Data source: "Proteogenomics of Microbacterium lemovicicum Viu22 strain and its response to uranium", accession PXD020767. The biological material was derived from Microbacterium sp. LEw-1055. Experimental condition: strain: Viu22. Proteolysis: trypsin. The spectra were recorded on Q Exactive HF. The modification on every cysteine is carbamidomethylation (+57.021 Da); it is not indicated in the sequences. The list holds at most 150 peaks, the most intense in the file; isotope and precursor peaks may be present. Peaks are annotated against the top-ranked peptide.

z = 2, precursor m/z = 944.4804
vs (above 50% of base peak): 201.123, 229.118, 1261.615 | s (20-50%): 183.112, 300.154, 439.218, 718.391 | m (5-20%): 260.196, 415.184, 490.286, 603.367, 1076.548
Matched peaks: 201.123 = a2, 229.118 = b2, 260.196 = y2, 300.154 = internal-LDA, 439.218 = b4-H2O, 490.286 = y4, 603.367 = y5, 718.391 = y6, 1076.548 = y10, 1261.615 = y12
Match: EVLDAVNADSGVDLTELK
Confidence: 90%
Other possibilities: none found
Modifications: none | Molecular formula: C80H134N20O32 | Calculated mass: 1886.9473 Da | Intensity explained: 91% | Bonds covered: 7 of 17 | Residues the ladder does not order: E1-V2, L3-V6, N7-A8, D9-V12, T15-E16, L17-K18